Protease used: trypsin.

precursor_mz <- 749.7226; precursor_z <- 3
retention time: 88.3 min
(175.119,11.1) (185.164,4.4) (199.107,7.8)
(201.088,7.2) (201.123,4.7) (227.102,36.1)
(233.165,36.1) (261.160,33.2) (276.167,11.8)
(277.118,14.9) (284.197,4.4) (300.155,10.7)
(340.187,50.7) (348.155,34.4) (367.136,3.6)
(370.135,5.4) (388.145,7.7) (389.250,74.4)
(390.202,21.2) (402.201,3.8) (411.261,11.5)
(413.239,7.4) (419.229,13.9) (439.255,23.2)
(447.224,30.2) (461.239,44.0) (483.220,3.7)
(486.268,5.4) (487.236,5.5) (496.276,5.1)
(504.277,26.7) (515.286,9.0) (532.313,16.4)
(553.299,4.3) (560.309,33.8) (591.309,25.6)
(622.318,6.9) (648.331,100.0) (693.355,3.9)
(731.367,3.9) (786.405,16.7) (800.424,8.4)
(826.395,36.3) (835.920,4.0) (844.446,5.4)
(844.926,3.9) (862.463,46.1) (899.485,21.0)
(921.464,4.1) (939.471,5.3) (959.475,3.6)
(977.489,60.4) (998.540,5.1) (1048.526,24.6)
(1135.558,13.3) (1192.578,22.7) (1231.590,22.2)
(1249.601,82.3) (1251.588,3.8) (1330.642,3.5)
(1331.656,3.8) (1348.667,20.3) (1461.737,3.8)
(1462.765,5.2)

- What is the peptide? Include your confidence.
  IFEAVPELVGGSADLTGSN[+0.9840]LTR (confidence 0.99)

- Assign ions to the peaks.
  175.119 is y1+, 199.107 is PE-CO internal, 201.088 is EA internal, 227.102 is PE internal, 233.165 is a2+, 261.160 is b2+, 276.167 is y2+, 277.118 is FE internal, 300.155 is EAV internal, 340.187 is PEL internal, 348.155 is FEA internal, 389.250 is y3+, 390.202 is b3+, 439.255 is VPEL internal, 447.224 is FEAV internal, 461.239 is b4+, 486.268 is y4-H2O+, 496.276 is PELVG internal, 504.277 is y4+, 532.313 is a5+, 553.299 is PELVGG internal, 560.309 is b5+, 591.309 is y5+, 648.331 is y6+, 786.405 is b7+, 835.920 is y17-NH3++, 844.446 is y8-H2O+, 862.463 is y8+, 899.485 is b8+, 959.475 is y9-H2O+, 977.489 is y9+, 1048.526 is y10+, 1135.558 is y11+, 1192.578 is y12+, 1231.590 is y13-H2O+, 1249.601 is y13+, 1348.667 is y14+

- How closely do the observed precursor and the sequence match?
  Since the calculated m/z is 749.7216, the error works out to +1.3 ppm.

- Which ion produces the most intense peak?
  m/z: 648.331 | Ion: y6+ | Description: the last 6 residues (GSNLTR), charge 1+

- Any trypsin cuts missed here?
  The peptide contains none.

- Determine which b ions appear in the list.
  b2, b3, b4, b5, b7 and b8.